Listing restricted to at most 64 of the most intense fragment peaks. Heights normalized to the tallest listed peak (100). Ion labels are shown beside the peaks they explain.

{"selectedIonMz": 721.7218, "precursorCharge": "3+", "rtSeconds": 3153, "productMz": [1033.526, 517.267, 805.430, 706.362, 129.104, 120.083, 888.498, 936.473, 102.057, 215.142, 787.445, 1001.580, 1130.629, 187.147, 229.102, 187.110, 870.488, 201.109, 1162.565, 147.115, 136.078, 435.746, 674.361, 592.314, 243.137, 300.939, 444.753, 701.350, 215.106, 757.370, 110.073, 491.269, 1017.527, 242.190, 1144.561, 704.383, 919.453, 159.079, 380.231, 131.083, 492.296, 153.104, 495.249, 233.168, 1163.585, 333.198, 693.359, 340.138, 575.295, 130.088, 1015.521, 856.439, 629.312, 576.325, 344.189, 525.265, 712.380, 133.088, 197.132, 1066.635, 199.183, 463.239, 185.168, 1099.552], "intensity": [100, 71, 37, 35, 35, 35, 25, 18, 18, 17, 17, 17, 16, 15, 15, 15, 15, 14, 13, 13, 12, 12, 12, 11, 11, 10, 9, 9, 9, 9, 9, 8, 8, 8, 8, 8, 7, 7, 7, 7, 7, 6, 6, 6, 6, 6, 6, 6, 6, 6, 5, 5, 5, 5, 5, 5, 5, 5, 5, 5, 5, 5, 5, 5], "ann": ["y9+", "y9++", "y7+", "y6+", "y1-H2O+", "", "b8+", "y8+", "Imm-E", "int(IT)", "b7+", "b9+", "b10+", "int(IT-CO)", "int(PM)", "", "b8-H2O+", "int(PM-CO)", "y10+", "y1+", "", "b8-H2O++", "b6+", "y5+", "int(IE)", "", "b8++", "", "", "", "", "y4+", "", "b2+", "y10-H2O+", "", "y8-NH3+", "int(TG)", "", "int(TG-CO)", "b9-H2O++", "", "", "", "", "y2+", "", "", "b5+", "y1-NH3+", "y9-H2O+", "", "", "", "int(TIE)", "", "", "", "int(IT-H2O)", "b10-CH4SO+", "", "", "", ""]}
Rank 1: LKEGM[+15.9949]VITIEPMVNTGTWK - firm
Modifications: oxidation on M5 | Molecular formula: C96H159N23O29S2 | Share of listed intensity explained: 75% | Order taken from the database: L1-K2, E3-M5, G16-T17

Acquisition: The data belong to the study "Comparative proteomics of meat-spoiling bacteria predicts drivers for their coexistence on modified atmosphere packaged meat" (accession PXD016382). Sample conditions: material: bacterial cells; medium: meat simulation medium; time: exponential growth phase. The peptides result from digestion with trypsin. The instrument in this experiment was Q Exactive HF-X; ions were fragmented by HCD.